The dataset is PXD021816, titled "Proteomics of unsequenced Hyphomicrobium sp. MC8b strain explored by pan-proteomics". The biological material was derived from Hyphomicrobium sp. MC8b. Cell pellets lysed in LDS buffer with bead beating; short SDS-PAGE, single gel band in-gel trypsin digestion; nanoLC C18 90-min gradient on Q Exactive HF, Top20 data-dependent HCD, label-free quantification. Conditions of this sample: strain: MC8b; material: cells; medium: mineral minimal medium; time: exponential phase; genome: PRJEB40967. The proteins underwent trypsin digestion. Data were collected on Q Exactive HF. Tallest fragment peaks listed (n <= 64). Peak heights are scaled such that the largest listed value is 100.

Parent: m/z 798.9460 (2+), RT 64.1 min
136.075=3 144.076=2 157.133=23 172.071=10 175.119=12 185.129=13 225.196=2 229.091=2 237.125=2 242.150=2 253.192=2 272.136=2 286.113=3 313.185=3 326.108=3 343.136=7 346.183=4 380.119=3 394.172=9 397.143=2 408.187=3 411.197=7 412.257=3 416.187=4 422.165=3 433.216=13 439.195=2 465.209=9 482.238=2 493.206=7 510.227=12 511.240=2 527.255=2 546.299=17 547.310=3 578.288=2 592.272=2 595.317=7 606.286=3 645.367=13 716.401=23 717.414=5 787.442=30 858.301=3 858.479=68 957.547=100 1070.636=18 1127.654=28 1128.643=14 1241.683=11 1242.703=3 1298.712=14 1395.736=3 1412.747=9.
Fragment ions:
175.119: y(1) +R
346.183: y(3) +GN
433.216: y(4) +S
546.299: y(5) +L
645.367: y(6) +V
716.401: y(7) +A
787.442: y(8) +A
858.479: y(9) +A
957.547: y(10) +V
1070.636: y(11) +I
1127.654: y(12) +G
1298.712: y(14) +GN
1412.747: y(15) +N
185.129: b(2) +AI
527.255: b(6)
272.136: y(2)-17
416.187: y(4)-17
1395.736: y(15)-17
510.227: b(6)-17
157.133: a(2)
144.076: internal NG-28
172.071: internal NG
242.150: internal VAA
286.113: internal NGN
313.185: internal VAAA
343.136: internal NGNG
Interpretation: AINGNGIVAAAVLSGNR [very strong, 99%]
Modifications: none
Molecular formula: C67H117N23O22
Precursor mass error: +1.9 ppm
Explained intensity: 78%
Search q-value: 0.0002
Neutral mass: 1595.877 Da
Order not shown by the fragments: A1-I2, G4-N5, G15-N16